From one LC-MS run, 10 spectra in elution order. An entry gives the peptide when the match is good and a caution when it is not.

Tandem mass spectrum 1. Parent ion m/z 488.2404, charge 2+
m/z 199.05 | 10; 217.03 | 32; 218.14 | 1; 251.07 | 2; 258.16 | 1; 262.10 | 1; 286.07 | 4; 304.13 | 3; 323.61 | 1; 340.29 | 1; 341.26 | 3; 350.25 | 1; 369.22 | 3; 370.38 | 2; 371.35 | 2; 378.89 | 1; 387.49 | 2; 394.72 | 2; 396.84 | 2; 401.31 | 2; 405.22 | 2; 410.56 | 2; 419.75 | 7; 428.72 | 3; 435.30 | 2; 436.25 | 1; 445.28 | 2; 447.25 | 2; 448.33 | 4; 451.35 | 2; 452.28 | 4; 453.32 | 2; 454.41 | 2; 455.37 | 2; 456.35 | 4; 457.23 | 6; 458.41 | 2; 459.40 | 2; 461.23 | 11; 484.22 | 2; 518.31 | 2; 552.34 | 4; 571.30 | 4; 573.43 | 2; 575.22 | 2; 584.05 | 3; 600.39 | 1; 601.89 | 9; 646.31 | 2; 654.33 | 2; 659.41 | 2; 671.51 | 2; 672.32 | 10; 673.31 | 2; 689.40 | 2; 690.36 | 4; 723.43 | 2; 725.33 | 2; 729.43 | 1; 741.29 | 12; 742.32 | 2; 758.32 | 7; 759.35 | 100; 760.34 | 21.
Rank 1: no reliable match

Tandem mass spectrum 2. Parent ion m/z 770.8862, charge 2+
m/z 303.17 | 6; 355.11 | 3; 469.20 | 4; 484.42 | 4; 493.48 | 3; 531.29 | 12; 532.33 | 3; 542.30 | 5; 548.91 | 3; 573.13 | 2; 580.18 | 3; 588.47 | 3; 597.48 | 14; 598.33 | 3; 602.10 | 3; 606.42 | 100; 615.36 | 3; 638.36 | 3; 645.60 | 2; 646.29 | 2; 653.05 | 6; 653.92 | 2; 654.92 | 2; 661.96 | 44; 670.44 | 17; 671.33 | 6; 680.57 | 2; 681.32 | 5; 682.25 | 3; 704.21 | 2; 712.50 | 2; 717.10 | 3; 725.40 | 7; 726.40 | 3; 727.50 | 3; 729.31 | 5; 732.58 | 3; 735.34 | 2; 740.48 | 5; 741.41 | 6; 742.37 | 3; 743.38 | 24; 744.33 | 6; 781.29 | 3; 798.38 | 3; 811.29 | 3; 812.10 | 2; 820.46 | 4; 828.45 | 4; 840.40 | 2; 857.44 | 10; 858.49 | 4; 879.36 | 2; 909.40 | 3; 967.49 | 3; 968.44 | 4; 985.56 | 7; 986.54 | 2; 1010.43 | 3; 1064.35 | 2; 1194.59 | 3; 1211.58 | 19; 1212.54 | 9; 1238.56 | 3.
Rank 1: SIEPEQNPDLDRK [confident]
Precursor mass error: +3.2 ppm
Protein match: Lipoprotein (mhp436, Q600L9)
Organism: Mesomycoplasma hyopneumoniae
Fragment annotation: 303.17 [y2] | 531.29 [y4] | 646.29 [y5] | 743.38 [y6] | 857.44 [y7] | 985.56 [y8] | 1211.58 [y10] | 606.42 [y10++] | 798.38 [b7] | 1010.43 [b9] | 1238.56 [b11] | 725.40 [y6-H2O] | 840.40 [y7-NH3] | 967.49 [y8-H2O] | 968.44 [y8-NH3] | 1194.59 [y10-NH3] | 597.48 [y10-H2O++] | 661.96 [y11-H2O++] | 781.29 [b7-NH3] | 532.33 [y4 isotope] | 744.33 [y6 isotope] | 858.49 [y7 isotope] | 986.54 [y8 isotope] | 1212.54 [y10 isotope]

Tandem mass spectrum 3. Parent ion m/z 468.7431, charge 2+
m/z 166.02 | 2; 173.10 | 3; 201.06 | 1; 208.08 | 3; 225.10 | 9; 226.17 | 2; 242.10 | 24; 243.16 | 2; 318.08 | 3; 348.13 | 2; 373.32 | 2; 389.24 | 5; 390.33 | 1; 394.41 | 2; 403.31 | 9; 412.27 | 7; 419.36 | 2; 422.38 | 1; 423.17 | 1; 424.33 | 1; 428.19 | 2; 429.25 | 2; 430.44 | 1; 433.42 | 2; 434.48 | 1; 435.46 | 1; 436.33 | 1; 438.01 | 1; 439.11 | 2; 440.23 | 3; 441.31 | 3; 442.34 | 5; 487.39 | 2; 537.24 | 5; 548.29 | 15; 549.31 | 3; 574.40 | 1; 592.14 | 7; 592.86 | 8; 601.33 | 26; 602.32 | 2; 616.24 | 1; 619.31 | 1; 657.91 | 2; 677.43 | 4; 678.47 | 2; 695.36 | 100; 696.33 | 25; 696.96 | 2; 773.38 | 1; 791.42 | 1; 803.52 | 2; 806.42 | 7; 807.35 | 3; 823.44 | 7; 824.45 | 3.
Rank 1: IQFTEGNK [likely]
Fragment annotation: 318.08 [y3] | 548.29 [y5] | 695.36 [y6] | 823.44 [y7] | 412.27 [y7++] | 242.10 [b2] | 389.24 [b3] | 429.25 [y4-H2O] | 677.43 [y6-H2O] | 806.42 [y7-NH3] | 403.31 [y7-H2O++] | 225.10 [b2-NH3] | 601.33 [b5-H2O] | 390.33 [b3 isotope] | 549.31 [y5 isotope] | 678.47 [y6-H2O isotope] | 696.33 [y6 isotope] | 807.35 [y7-NH3 isotope] | 824.45 [y7 isotope]

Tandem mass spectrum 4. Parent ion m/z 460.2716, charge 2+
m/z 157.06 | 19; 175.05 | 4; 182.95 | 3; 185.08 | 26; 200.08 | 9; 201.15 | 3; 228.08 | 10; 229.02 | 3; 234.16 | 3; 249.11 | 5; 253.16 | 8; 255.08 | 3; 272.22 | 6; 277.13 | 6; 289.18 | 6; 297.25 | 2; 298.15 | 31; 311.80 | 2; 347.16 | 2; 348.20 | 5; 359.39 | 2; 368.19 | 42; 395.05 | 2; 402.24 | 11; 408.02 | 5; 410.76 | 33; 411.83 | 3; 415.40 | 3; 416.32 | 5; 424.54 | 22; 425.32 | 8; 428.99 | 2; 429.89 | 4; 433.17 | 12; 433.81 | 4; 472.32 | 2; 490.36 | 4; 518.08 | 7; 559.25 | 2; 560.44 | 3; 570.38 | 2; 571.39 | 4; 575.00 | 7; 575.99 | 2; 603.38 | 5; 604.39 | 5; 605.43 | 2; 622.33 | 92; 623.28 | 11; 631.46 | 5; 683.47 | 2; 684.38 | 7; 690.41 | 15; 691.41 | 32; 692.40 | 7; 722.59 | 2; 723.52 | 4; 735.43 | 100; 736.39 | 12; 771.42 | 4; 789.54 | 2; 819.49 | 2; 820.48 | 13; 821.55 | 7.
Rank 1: AILYGINR [probable]
Precursor mass error: -0.1 ppm
Protein match: Solute-binding protein family 5 domain-containing protein (mhp164, Q601N8)
Organism: Mesomycoplasma hyopneumoniae
Fragment annotation: 175.05 [y1] | 289.18 [y2] | 402.24 [y3] | 622.33 [y5] | 735.43 [y6] | 368.19 [y6++] | 185.08 [b2] | 298.15 [b3] | 631.46 [b6] | 272.22 [y2-NH3] | 603.38 [a6] | 157.06 [y1-H2O or a2] | 623.28 [y5 isotope] | 736.39 [y6 isotope]

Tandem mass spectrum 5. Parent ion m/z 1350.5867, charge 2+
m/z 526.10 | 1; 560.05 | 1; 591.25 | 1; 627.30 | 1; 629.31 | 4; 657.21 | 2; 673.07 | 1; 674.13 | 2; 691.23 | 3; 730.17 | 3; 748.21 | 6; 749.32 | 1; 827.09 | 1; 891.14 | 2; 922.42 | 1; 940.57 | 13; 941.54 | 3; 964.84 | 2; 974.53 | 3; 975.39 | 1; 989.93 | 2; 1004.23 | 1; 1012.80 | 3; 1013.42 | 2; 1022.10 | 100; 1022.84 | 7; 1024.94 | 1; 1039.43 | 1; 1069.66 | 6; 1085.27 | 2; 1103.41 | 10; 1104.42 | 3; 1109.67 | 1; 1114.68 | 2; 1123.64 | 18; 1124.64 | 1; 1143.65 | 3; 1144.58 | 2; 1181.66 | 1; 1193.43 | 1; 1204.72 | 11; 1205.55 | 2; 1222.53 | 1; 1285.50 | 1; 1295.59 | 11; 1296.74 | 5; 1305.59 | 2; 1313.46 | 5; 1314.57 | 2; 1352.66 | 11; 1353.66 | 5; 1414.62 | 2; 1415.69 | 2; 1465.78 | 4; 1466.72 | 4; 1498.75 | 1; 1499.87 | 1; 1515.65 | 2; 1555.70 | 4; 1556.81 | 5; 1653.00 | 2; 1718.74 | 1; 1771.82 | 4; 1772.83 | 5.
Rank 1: unidentified

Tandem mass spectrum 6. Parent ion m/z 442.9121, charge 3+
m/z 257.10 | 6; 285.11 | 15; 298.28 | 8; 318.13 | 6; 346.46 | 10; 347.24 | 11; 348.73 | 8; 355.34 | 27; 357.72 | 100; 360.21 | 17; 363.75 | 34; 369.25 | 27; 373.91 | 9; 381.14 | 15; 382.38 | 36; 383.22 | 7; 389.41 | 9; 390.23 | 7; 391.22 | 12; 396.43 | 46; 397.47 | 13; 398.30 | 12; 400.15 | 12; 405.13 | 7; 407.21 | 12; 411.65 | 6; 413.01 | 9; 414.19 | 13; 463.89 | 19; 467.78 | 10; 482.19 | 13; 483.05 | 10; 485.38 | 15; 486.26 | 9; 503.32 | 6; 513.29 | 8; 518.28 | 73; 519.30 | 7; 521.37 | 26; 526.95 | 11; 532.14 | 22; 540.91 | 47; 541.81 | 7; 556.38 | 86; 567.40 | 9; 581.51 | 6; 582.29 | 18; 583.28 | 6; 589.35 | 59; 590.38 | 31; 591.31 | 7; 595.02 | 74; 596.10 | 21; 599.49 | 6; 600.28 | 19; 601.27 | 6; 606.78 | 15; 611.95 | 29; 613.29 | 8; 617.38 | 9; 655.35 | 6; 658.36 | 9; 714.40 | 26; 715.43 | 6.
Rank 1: NTFHLPVSINGK [probable]
Precursor mass error: +4.0 ppm
Protein match: Leucine--tRNA ligase (leuS, Q5ZZP0)
Organism: Mesomycoplasma hyopneumoniae
Fragment annotation: 318.13 [y3] | 518.28 [y5] | 617.38 [y6] | 714.40 [y7] | 357.72 [y7++] | 556.38 [y10++] | 606.78 [y11++] | 613.29 [b5] | 482.19 [b4-H2O] | 396.43 [b7-H2O++] | 414.19 [y8++ or y4-NH3] | 519.30 [y5 isotope] | 715.43 [y7 isotope]

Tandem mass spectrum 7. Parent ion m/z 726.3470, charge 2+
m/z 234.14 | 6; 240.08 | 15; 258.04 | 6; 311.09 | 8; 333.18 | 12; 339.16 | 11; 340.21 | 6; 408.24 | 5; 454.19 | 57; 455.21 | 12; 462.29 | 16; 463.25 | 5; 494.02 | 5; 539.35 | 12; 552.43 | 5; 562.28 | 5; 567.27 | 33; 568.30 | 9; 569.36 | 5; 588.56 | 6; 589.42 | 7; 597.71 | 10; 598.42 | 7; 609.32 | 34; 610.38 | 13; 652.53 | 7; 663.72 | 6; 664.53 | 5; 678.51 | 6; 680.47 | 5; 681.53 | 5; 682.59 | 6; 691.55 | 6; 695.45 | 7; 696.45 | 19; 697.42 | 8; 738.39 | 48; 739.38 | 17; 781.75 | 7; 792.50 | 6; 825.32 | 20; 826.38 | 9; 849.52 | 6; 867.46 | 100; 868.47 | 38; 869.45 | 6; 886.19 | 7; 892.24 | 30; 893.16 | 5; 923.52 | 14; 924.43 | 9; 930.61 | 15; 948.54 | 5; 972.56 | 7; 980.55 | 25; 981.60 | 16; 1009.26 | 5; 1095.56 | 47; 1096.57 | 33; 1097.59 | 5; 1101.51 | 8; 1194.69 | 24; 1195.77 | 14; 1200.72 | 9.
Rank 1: EQVDLEEFEVSK [confident]
Precursor mass error: -2.3 ppm
Protein match: Lipoprotein (mhp444, Q600L1)
Organism: Mesomycoplasma hyopneumoniae
Fragment annotation: 234.14 [y2] | 333.18 [y3] | 462.29 [y4] | 609.32 [y5] | 738.39 [y6] | 867.46 [y7] | 980.55 [y8] | 1095.56 [y9] | 1194.69 [y10] | 597.71 [y10++] | 258.04 [b2] | 849.52 [y7-H2O] | 539.35 [y9-H2O++] | 240.08 [b2-H2O] | 339.16 [b3-H2O] | 454.19 [b4-H2O] | 567.27 [b5-H2O] | 696.45 [b6-H2O] | 825.32 [b7-H2O] | 972.56 [b8-H2O] | 1101.51 [b9-H2O] | 463.25 [y4 isotope] | 610.38 [y5 isotope] | 697.42 [b6-H2O isotope] | 739.38 [y6 isotope] | 868.47 [y7 isotope] | 981.60 [y8 isotope] | 1096.57 [y9 isotope] | 1195.77 [y10 isotope]

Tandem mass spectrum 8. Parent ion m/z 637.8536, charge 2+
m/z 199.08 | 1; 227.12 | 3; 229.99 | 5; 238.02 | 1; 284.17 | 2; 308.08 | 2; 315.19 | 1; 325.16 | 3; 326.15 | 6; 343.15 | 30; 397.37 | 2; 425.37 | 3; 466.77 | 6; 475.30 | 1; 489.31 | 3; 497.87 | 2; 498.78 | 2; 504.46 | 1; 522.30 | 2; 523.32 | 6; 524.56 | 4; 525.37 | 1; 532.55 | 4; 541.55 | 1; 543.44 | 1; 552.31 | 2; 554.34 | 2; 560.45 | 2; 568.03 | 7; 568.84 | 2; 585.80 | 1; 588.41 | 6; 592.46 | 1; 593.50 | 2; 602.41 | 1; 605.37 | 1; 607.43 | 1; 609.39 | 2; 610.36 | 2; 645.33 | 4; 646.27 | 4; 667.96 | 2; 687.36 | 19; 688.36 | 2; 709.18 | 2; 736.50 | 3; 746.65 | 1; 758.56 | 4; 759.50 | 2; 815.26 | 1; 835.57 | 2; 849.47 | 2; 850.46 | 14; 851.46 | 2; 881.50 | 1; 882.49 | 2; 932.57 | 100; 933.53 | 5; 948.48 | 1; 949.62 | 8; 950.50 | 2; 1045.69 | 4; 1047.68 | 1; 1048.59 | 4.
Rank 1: NDIPVIAELYK [probable]
Precursor mass error: +0.7 ppm
Protein match: Uncharacterized protein (mhp173, Q601M9)
Organism: Mesomycoplasma hyopneumoniae
Fragment annotation: 552.31 [y4] | 736.50 [y6] | 932.57 [y8] | 466.77 [y8++] | 1045.69 [y9] | 523.32 [y9++] | 229.99 [b2] | 343.15 [b3] | 325.16 [b3-H2O] | 326.15 [b3-NH3] | 522.30 [b5-NH3] | 933.53 [y8 isotope]

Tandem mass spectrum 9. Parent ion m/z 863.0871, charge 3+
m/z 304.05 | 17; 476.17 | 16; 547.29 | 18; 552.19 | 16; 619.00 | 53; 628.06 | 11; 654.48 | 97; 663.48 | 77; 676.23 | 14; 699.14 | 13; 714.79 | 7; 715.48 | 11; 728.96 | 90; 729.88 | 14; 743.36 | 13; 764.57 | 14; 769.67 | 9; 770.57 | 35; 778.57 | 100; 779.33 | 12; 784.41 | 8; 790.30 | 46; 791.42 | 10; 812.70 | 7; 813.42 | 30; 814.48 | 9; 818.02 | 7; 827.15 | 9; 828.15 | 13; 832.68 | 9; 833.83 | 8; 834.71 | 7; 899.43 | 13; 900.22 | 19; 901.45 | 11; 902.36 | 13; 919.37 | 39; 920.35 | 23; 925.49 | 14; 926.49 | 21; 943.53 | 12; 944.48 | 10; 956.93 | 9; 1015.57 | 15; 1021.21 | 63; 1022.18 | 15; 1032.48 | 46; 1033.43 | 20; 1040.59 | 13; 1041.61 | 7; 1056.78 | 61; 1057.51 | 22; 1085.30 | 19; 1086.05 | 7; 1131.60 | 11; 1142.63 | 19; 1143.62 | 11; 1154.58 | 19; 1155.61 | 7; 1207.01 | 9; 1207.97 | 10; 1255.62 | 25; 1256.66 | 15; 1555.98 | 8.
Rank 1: unknown

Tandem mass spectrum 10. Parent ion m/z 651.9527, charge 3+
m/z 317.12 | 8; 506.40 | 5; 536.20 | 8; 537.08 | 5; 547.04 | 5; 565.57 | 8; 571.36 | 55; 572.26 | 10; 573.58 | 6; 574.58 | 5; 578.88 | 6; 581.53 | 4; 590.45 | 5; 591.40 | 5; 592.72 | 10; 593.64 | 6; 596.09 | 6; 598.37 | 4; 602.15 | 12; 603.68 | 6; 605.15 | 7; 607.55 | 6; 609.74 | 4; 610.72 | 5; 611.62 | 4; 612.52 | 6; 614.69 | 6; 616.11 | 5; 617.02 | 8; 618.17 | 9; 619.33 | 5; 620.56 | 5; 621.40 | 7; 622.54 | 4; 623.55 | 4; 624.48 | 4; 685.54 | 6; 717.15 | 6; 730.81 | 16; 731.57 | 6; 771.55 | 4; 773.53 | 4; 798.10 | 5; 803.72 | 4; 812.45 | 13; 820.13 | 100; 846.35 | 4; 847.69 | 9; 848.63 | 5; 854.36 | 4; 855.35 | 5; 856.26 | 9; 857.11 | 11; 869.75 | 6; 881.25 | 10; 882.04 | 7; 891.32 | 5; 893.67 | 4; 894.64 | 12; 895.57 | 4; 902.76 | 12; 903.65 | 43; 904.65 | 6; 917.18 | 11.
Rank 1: no peptide assigned

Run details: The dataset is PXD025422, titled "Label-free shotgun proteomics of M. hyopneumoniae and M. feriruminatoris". Species in the dataset: Mesomycoplasma hyopneumoniae 232 and Mycoplasma feriruminatoris. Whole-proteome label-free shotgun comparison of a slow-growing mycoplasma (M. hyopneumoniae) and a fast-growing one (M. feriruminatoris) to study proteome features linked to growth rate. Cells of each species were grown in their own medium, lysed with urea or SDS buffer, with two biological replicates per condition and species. The sample: strain: 232; material: cells; medium: Hayflick medium without glucose with 0.5% sodium pyruvate; time: 48 h growth. Protease used: trypsin. Measured on LTQ Orbitrap Velos (CID). MS2 resolution: low (0.5 m/z tolerance).